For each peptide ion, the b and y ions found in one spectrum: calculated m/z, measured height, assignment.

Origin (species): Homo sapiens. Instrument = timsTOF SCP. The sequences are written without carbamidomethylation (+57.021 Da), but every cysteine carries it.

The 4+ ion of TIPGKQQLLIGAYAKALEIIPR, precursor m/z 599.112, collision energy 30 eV
(470.303, 79%) <y8 2+>
(587.353, 98%) <y10 2+>
(627.382, 100%) <y5>
(651.382, 36%) <y12 2+>
(707.924, 84%) <y13 2+>
(740.466, 65%) <y6>
(811.504, 43%) <y7>

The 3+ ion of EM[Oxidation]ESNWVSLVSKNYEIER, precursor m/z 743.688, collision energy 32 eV
(277.085, 64%) <b2>
(476.248, 18%) <y7 2+>
(519.764, 98%) <y8 2+>
(669.357, 77%) <y11 2+>
(718.891, 100%) <y12 2+>
(823.394, 29%) <y6>
(868.952, 23%) <y14 2+>
(912.468, 71%) <y15 2+>
(951.489, 50%) <y7>
(976.989, 76%) <y16 2+>
(1038.521, 19%) <y8>

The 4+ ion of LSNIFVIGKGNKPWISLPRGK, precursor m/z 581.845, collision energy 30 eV
(315.166, 41%) <b3>
(360.235, 35%) <y3>
(428.250, 20%) <b4>
(457.288, 100%) <y4>
(527.314, 45%) <y9 2+>
(570.372, 35%) <y5>
(575.319, 10%) <b5>
(657.404, 72%) <y6>
(674.387, 18%) <b6>
(676.893, 12%) <y12 2+>
(740.941, 50%) <y13 2+>
(769.452, 87%) <y14 2+>
(770.488, 46%) <y7>
(825.994, 62%) <y15 2+>
(844.493, 13%) <b8>
(875.528, 31%) <y16 2+>
(949.062, 40%) <y17 2+>
(1005.604, 25%) <y18 2+>
(1053.620, 22%) <y9>
(1181.715, 29%) <y10>

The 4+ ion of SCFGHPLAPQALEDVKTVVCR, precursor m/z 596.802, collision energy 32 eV
(248.070, 23%) <b2>
(335.150, 29%) <y2>
(395.138, 5%) <b3>
(431.252, 42%) <y7 2+>
(434.218, 35%) <y3>
(435.700, 27%) <b8 2+>
(452.160, 21%) <b4>
(484.226, 34%) <b9 2+>
(533.286, 67%) <y4>
(548.256, 37%) <b10 2+>
(553.287, 49%) <y9 2+>
(589.219, 43%) <b5>
(609.829, 40%) <y10 2+>
(634.334, 100%) <y5>
(645.348, 37%) <y11 2+>
(709.377, 54%) <y12 2+>
(757.903, 33%) <y13 2+>
(762.351, 6%) <b14 2+>
(762.429, 22%) <y6>
(793.422, 27%) <y14 2+>
(799.356, 41%) <b7>
(861.497, 17%) <y7>
(870.393, 32%) <b8>
(898.490, 38%) <y16 2+>
(976.524, 49%) <y8>
(1095.504, 26%) <b10>
(1105.567, 13%) <y9>

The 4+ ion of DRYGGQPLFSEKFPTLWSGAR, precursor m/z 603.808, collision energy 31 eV
(272.135, 31%) <b2>
(275.124, 38%) <b5 2+>
(303.178, 21%) <y3>
(339.154, 43%) <b6 2+>
(345.190, 36%) <y6 2+>
(387.680, 42%) <b7 2+>
(390.210, 55%) <y4>
(435.199, 36%) <b3>
(444.222, 51%) <b8 2+>
(444.240, 48%) <y8 2+>
(492.220, 28%) <b4>
(517.756, 33%) <b9 2+>
(517.775, 53%) <y9 2+>
(549.242, 27%) <b5>
(561.272, 18%) <b10 2+>
(576.289, 99%) <y5>
(581.822, 25%) <y10 2+>
(625.794, 18%) <b11 2+>
(646.343, 4%) <y11 2+>
(677.300, 100%) <b6>
(689.373, 27%) <y6>
(689.859, 5%) <y12 2+>
(763.375, 38%) <b13 2+>
(763.394, 28%) <y13 2+>
(774.353, 28%) <b7>
(790.421, 19%) <y7>
(868.462, 34%) <y15 2+>
(887.437, 28%) <b8>
(887.473, 27%) <y8>
(1034.542, 13%) <y9>
(1378.711, 14%) <y12>

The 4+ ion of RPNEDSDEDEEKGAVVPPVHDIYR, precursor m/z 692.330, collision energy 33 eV
(254.161, 31%) <b2>
(338.182, 28%) <y2>
(352.180, 41%) <y5 2+>
(401.714, 65%) <y6 2+>
(450.240, 40%) <y7 2+>
(451.266, 80%) <y3>
(498.767, 100%) <y8 2+>
(548.301, 34%) <y9 2+>
(566.293, 35%) <y4>
(597.835, 30%) <y10 2+>
(612.274, 21%) <b5>
(633.354, 47%) <y11 2+>
(699.306, 11%) <b6>
(703.352, 66%) <y5>
(725.912, 42%) <y13 2+>
(751.305, 46%) <b13 2+>
(786.824, 29%) <b14 2+>
(790.433, 51%) <y14 2+>
(802.421, 19%) <y6>
(814.333, 23%) <b7>
(836.358, 56%) <b15 2+>
(854.954, 33%) <y15 2+>
(885.892, 7%) <b16 2+>
(899.473, 35%) <y7>
(943.375, 30%) <b8>
(996.526, 24%) <y8>
(1032.479, 30%) <b19 2+>
(1058.402, 19%) <b9>
(1095.595, 21%) <y9>
(1187.445, 24%) <b10>
(1316.487, 15%) <b11>
(1444.582, 9%) <b12>

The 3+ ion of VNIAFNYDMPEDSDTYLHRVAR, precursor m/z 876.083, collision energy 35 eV
(214.119, 73%) <b2>
(327.203, 77%) <b3>
(398.240, 67%) <b4>
(508.293, 62%) <y8 2+>
(545.308, 23%) <b5>
(659.351, 37%) <b6>
(845.404, 63%) <y14 2+>
(984.449, 100%) <y16 2+>
(1041.471, 47%) <y17 2+>
(1115.005, 52%) <y18 2+>

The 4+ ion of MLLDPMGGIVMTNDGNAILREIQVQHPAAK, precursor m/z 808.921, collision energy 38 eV
(218.150, 20%) <y2>
(245.132, 23%) <b2>
(289.187, 14%) <y3>
(326.182, 10%) <y6 2+>
(358.216, 32%) <b3>
(375.716, 21%) <y7 2+>
(386.240, 100%) <y4>
(473.243, 29%) <b4>
(523.299, 28%) <y5>
(570.296, 25%) <b5>
(651.357, 18%) <y6>
(695.402, 37%) <y12 2+>
(701.336, 9%) <b6>
(750.426, 9%) <y7>
(751.944, 8%) <y13 2+>
(758.358, 11%) <b7>
(787.462, 16%) <y14 2+>
(815.379, 35%) <b8>
(844.484, 23%) <y15 2+>
(872.995, 11%) <y16 2+>
(878.484, 10%) <y8>
(928.463, 13%) <b9>
(930.508, 26%) <y17 2+>
(987.529, 15%) <y18 2+>
(991.568, 13%) <y9>
(1027.531, 30%) <b10>
(1038.053, 17%) <y19 2+>
(1103.573, 9%) <y20 2+>
(1120.611, 2%) <y10>
(1153.108, 17%) <y21 2+>
(1209.650, 7%) <y22 2+>

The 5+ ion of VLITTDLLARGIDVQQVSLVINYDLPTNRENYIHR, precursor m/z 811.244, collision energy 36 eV
(312.178, 49%) <y2>
(326.244, 32%) <b3>
(416.209, 30%) <y6 2+>
(427.292, 44%) <b4>
(548.840, 55%) <b10 2+>
(551.281, 45%) <y8 2+>
(633.893, 41%) <b12 2+>
(643.366, 53%) <b6>
(650.331, 100%) <y10 2+>
(691.406, 44%) <b13 2+>
(702.368, 14%) <y5>
(706.873, 63%) <y11 2+>
(756.450, 36%) <b7>
(764.387, 48%) <y12 2+>
(831.411, 32%) <y6>
(845.918, 19%) <y13 2+>
(868.999, 41%) <b16 2+>
(869.534, 45%) <b8>
(902.940, 70%) <y14 2+>
(918.533, 47%) <b17 2+>
(940.571, 16%) <b9>
(959.482, 55%) <y15 2+>
(962.049, 7%) <b18 2+>
(1009.016, 58%) <y16 2+>
(1018.591, 43%) <b19 2+>
(1065.558, 25%) <y17 2+>
(1101.555, 49%) <y8>
(1109.074, 29%) <y18 2+>
(1181.689, 6%) <b22 2+>
(1222.638, 17%) <y20 2+>
(1381.805, 26%) <b13>

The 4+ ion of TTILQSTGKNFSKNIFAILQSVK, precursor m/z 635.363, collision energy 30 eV
(287.682, 38%) <y5 2+>
(333.213, 74%) <y3>
(429.271, 16%) <b4>
(461.272, 67%) <y4>
(574.356, 100%) <y5>
(674.403, 26%) <y12 2+>
(687.440, 45%) <y6>
(758.477, 38%) <y7>
(760.907, 34%) <b14 2+>
(817.449, 29%) <b15 2+>
(905.545, 34%) <y8>
(930.525, 6%) <b9>
(991.557, 16%) <y18 2+>
(1055.586, 54%) <y19 2+>
(1132.672, 6%) <y10>

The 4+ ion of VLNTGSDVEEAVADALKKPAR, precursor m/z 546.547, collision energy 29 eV
(300.203, 100%) <y5 2+>
(327.203, 40%) <b3>
(343.209, 76%) <y3>
(356.745, 27%) <y6 2+>
(392.264, 38%) <y7 2+>
(449.777, 46%) <y8 2+>
(471.304, 30%) <y4>
(485.272, 52%) <b5>
(485.296, 77%) <y9 2+>
(534.830, 26%) <y10 2+>
(570.348, 44%) <y11 2+>
(572.304, 26%) <b6>
(599.399, 27%) <y5>
(634.870, 61%) <y12 2+>
(687.331, 48%) <b7>
(699.391, 60%) <y13 2+>
(783.520, 16%) <y7>
(786.399, 33%) <b8>
(878.465, 34%) <y17 2+>
(898.547, 29%) <y8>
(969.584, 21%) <y9>

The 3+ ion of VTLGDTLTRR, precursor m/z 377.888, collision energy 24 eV
(323.703, 58%) <y5 2+>
(381.217, 59%) <y6 2+>
(409.728, 61%) <y7 2+>
(432.268, 29%) <y3>
(466.270, 100%) <y8 2+>
(516.793, 66%) <y9 2+>
(545.352, 19%) <y4>
(646.399, 19%) <y5>
(801.435, 42%) <b8>
(818.448, 25%) <y7>

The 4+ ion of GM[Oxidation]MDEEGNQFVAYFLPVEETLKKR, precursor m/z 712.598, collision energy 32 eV
(431.309, 42%) <y3>
(451.132, 85%) <b4>
(550.327, 98%) <y9 2+>
(580.174, 82%) <b5>
(606.869, 43%) <y10 2+>
(680.403, 33%) <y11 2+>
(709.217, 73%) <b6>
(761.935, 100%) <y12 2+>
(766.238, 47%) <b7>
(774.483, 19%) <y6>
(797.454, 85%) <y13 2+>
(846.988, 79%) <y14 2+>
(903.526, 43%) <y7>
(920.522, 10%) <y15 2+>
(1002.594, 29%) <y8>
(1008.340, 9%) <b9>
(1099.647, 33%) <y9>
(1155.408, 26%) <b10>